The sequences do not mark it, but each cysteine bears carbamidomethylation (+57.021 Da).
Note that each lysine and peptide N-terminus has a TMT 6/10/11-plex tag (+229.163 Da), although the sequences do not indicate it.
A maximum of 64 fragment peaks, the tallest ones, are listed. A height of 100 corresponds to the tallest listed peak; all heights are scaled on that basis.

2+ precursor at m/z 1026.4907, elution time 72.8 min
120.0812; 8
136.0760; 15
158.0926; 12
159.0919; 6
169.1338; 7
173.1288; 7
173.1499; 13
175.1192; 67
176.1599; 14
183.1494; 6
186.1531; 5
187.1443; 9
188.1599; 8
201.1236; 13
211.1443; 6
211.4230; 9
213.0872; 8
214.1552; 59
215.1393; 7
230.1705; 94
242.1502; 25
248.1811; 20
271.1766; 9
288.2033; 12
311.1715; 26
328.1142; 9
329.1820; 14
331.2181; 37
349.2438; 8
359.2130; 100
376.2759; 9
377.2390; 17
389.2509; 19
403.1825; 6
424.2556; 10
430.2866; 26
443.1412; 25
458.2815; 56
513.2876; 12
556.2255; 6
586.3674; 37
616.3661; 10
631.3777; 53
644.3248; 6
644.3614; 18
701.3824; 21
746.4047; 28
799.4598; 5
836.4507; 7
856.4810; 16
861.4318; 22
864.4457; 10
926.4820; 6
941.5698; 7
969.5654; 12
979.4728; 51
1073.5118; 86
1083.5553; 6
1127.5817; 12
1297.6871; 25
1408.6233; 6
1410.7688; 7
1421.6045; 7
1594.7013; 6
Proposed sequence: EVWGYDPDDDIETIR
Estimated confidence: very strong
Mods: only the fixed ones; Formula: C88[13C]4H135N20[15N]O32; Mass error: -0.9 ppm; Explained intensity: 66%; Backbone bonds with an ion: 12 of 14; Organism: Synechococcus elongatus
Fragment ions:
  359.2130 b1
  230.1705 tag ion
  1073.5118 y9
  175.1192 y1
  458.2815 b2
  631.3777 y5
  979.4728 b6
  331.2181 a1
  746.4047 y6
  430.2866 a2
  443.1412 internal DPDD
  861.4318 y7
  701.3824 b4
  389.2509 y3
  644.3614 b3
  136.0760 imm(Y)
  288.2033 y2
  158.0926 y1-NH3
  864.4457 b5
  616.3661 a3
  271.1766 y2-NH3
  328.1142 internal DPD
  187.1443 internal TI-CO
  213.0872 internal DP
  1421.6045 b10
  836.4507 a5
  215.1393 internal TI
  159.0919 imm(W)
  1408.6233 y12
  1594.7013 y13
  556.2255 internal PDDDI

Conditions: The origin of the sample is Synechococcus elongatus PCC 7942 = FACHB-805. Recorded for this sample: strain: PCC 7942. The digestion used trypsin. Instrument used: Q Exactive HF.